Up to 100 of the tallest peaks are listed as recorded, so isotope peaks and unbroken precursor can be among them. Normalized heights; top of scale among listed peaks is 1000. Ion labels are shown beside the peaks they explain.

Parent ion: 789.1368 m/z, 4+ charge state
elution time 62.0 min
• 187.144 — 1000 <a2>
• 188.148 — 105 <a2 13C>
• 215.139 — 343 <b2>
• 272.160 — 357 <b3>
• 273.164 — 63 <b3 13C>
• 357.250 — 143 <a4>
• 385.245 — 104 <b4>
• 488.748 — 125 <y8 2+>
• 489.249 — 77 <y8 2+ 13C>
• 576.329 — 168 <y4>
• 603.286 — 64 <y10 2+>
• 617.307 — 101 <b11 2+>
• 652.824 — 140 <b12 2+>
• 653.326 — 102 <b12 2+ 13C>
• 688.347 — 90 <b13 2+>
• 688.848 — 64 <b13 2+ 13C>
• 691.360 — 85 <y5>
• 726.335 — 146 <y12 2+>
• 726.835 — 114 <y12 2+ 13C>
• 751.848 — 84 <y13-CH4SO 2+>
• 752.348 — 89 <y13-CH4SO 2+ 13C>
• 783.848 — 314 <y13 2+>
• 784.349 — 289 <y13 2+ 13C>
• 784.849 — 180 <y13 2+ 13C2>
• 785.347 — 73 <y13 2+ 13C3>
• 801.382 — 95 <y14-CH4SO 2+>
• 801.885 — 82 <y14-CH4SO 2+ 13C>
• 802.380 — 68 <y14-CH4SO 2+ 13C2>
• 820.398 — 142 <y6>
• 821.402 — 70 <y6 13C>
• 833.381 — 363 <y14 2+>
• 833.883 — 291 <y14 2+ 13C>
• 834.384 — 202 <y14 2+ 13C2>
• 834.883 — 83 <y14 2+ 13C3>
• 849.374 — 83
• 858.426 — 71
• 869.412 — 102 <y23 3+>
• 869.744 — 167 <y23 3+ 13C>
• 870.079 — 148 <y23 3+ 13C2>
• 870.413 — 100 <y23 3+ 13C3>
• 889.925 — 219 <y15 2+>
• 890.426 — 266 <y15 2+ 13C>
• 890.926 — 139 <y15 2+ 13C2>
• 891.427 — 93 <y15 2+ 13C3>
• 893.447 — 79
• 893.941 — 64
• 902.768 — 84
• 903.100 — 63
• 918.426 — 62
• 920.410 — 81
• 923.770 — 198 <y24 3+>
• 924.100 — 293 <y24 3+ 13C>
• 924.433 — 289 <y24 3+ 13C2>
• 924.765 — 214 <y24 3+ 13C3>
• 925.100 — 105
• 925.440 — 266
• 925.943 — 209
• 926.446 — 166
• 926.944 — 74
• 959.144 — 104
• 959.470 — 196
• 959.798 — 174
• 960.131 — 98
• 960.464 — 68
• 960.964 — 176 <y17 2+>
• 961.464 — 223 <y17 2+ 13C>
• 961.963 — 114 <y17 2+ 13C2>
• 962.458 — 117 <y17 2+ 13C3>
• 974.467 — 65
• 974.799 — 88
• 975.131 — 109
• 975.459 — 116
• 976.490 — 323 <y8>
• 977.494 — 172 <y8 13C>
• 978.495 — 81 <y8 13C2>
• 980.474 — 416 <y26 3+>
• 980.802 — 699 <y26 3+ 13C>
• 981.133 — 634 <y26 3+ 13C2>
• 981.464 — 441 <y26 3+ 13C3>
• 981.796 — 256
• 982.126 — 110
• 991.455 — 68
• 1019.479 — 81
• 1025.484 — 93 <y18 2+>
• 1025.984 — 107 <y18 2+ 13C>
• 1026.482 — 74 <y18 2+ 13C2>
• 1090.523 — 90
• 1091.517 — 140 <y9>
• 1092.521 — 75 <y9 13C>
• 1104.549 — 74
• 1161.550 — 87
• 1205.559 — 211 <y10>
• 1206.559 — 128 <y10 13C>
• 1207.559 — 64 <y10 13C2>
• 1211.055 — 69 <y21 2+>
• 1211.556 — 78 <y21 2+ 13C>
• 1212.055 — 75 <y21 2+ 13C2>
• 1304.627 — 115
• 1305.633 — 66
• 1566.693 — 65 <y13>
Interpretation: TLGLYGKDQQEAALVDM(+15.99)VNDGVEDLRC(+57.02)K (99%)
Modifications: oxidation on M17 and carbamidomethylation on C27
Error: +2.0 ppm
Bond coverage: 18 of 27
Source protein: Glutathione S-transferase P (GSTP1, P09211)
Location: 76-103
Observed mass: 3152.518 Da

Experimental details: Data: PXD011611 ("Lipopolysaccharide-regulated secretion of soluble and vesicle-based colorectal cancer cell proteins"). The biological source of the sample is Homo sapiens. Sample conditions: health: colorectal cancer. Peptides were generated by digestion with trypsin. Note that the data were acquired on Q Exactive with HCD fragmentation.